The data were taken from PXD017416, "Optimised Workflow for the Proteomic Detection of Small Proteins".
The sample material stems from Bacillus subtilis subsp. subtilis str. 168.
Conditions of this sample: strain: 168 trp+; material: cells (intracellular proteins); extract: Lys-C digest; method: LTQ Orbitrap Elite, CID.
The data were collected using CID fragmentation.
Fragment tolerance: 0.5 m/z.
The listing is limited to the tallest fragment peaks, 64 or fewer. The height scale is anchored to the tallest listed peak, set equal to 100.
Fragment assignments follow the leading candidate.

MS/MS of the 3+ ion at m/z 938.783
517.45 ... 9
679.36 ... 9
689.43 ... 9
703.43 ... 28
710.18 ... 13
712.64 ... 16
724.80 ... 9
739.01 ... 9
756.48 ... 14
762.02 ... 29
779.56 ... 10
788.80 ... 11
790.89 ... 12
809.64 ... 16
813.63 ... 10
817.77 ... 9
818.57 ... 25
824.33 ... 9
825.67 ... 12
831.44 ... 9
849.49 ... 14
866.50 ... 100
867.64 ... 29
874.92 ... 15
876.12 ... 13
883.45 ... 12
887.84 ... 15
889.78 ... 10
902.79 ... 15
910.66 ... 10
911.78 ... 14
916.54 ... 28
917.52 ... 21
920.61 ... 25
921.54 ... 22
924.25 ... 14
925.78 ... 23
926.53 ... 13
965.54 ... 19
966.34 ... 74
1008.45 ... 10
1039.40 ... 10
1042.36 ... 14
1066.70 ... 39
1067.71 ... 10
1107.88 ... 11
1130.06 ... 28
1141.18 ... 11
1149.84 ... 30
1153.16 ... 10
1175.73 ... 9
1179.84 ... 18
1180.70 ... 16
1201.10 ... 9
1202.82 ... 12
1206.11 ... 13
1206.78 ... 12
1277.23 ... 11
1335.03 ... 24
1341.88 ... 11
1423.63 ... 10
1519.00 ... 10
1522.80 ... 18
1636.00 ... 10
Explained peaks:
mz,ion
517.45,y4+
703.43,y6+
965.54,y8+
1066.70,y9+
1179.84,y10+
1277.23,y23++
1423.63,b13+
712.64,b13++
1522.80,b14+
762.02,b14++
1636.00,b15+
874.92,b16++
925.78,b17++
1149.84,b21++
1206.11,b22++
1335.03,b24++
849.49,b8-NH3+ or y7-NH3+
866.50,y7+ or b8+
966.34,b18-H2O++ or y17-H2O++
1067.71,y9+ isotope
Leading candidate: NFSDDSAETNVNEVLITVYDALQEK
Confidence: 99%
Could also be: -
Calculated monoisotopic mass: 2813.3243 Da | Intensity explained: 46% | Cleavages seen: 10 of 24 | Observed mass: 2813.327 Da | Termini: one end was not made by the enzyme | Order not fixed by the main ion series: N1-F2, S3-E13, V18-Y19, D20-A21, Q23-E24